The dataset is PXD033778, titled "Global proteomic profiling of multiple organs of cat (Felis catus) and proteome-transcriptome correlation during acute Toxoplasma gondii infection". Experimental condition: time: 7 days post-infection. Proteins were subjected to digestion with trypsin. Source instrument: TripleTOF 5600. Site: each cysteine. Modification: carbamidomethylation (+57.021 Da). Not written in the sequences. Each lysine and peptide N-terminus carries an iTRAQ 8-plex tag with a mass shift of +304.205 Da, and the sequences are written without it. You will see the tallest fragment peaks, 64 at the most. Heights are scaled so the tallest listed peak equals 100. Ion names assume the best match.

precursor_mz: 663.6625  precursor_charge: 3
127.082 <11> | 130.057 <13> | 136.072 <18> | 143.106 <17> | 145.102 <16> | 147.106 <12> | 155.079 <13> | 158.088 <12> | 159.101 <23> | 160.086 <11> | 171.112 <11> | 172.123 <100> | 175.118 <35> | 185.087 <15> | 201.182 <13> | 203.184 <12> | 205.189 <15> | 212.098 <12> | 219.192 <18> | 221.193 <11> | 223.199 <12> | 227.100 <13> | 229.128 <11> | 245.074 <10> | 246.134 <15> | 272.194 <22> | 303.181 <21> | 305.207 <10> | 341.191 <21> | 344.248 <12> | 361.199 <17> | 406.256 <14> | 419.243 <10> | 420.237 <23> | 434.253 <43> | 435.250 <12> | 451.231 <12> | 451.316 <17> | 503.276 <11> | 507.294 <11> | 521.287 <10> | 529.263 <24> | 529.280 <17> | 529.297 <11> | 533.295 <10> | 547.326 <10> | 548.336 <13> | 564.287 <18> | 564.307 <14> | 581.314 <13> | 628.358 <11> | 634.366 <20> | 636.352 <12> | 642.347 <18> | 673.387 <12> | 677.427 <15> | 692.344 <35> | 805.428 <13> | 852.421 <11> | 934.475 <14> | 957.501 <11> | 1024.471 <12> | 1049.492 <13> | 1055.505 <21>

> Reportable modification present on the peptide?
Nope.

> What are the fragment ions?
175.118 y1 | 303.181 y2 | 420.237 b1 | 529.280 y4 | 564.287 b3 | 642.347 y5 | 692.344 b4 | 805.428 y6 | 934.475 y7 | 1049.492 y8 | 1055.505 b7

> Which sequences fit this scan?
DSGQFTDEYLPEQR, almost certain

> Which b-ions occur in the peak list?
b1, b3, b4 and b7.